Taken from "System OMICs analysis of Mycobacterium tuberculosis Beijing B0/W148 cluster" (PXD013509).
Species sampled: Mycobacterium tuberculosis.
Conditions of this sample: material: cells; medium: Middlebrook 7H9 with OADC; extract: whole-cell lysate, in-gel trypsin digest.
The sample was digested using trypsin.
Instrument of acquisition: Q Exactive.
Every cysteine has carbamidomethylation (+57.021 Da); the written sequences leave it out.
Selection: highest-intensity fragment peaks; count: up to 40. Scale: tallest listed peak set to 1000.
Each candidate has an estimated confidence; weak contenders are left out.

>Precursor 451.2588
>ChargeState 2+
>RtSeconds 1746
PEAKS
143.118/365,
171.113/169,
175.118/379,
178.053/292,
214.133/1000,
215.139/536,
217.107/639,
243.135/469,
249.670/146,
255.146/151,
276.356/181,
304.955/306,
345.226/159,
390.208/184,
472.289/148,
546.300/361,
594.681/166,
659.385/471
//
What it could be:
- LEIGVGTGR - 99%
Calculated monoisotopic mass: 900.5029 Da | Source protein: Uncharacterized protein Rv2003c (Rv2003c, P9WJZ5) | Protein positions: 102-110
Fragment annotation:
175.118: y1
390.208: y4
546.300: y6
659.385: y7
243.135: b2
215.139: a2